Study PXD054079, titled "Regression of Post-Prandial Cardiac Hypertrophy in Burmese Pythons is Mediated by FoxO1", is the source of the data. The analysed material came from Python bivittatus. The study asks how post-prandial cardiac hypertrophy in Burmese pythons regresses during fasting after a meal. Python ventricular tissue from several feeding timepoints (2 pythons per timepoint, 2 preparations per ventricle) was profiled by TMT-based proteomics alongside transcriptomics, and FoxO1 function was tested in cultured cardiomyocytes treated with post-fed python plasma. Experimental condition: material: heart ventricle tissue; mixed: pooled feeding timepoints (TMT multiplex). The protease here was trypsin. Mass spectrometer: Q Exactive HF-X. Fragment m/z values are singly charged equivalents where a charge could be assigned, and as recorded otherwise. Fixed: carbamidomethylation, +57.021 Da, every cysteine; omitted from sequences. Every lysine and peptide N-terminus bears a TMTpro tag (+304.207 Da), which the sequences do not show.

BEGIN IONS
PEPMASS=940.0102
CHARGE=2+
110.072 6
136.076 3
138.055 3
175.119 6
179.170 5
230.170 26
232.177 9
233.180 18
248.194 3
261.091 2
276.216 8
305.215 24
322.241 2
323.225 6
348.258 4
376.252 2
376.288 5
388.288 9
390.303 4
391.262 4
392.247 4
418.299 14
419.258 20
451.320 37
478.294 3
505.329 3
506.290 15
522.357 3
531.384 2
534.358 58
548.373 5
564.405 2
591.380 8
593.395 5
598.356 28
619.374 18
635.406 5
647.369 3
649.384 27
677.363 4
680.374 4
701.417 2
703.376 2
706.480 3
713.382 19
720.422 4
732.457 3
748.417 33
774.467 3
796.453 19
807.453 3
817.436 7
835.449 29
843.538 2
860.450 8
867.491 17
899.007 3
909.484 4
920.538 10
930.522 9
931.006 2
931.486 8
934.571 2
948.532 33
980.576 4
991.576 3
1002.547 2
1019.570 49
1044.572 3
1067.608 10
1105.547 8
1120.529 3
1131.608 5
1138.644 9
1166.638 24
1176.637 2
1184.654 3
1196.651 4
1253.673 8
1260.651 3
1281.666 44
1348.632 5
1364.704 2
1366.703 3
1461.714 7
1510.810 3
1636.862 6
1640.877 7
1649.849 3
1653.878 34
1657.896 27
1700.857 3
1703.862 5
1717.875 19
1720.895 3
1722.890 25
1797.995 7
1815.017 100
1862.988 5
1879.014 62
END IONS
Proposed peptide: NSLESLAFN(deam)M(ox)K
Assignment confidence: 99%
PTMs: deamidation on N9 and oxidation on M10 | Elemental formula: C70[13C]14H137N15[15N]4O26S | Matched intensity: 58% | Bonds covered: 10 of 10 | Protein: Heat shock cognate 71 kDa protein-like (LOC103059585, A0A9F2WEE5) | Protein's organism: Python bivittatus | Observed mass: 1878.006 Da | Residues whose order the peaks leave open: none
Assigned peaks: 305.215 [whole tag]; 391.262 [a1]; 419.258 [b1]; 451.320 [y1]; 478.294 [a2]; 506.290 [b2]; 534.358 [y2-64]; 591.380 [a3]; 598.356 [y2]; 619.374 [b3]; 649.384 [y3-64]; 713.382 [y3]; 720.422 [a4]; 748.417 [b4]; 796.453 [y4-64]; 807.453 [a5]; 817.436 [b5-18]; 835.449 [b5]; 860.450 [y4]; 867.491 [y5-64]; 920.538 [a6]; 930.522 [b6-18]; 931.006 [prec-18^2+]; 931.486 [y5]; 948.532 [b6]; 980.576 [y6-64]; 991.576 [a7]; 1002.547 [b7-17]; 1019.570 [b7]; 1044.572 [y6]; 1067.608 [y7-64]; 1131.608 [y7]; 1138.644 [a8]; 1166.638 [b8]; 1196.651 [y8-64]; 1253.673 [a9]; 1260.651 [y8]; 1281.666 [b9]; 1364.704 [b10-64]; 1879.014 [prec]